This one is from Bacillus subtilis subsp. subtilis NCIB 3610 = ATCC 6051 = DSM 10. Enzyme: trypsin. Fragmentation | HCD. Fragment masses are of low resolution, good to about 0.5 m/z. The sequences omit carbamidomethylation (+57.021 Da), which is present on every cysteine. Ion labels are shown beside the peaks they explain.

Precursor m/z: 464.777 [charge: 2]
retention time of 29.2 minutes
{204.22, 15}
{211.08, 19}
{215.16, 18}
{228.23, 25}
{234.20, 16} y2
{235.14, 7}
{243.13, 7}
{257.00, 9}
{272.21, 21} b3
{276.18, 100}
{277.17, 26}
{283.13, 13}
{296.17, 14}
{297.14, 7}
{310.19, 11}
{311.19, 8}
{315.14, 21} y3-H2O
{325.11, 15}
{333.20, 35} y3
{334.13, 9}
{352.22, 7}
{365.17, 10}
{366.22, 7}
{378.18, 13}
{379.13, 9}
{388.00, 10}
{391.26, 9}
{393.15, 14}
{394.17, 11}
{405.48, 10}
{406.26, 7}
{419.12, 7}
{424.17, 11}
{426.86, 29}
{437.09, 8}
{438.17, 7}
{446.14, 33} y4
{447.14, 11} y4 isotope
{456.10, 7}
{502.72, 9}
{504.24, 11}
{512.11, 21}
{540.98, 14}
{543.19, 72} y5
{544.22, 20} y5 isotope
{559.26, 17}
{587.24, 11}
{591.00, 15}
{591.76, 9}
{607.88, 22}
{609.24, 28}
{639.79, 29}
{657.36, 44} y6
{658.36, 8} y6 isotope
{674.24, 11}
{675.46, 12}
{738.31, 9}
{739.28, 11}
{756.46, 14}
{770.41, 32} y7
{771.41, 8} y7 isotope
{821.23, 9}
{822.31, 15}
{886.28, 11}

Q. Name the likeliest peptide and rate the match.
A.
1. SALNPIVSK, probability 0.99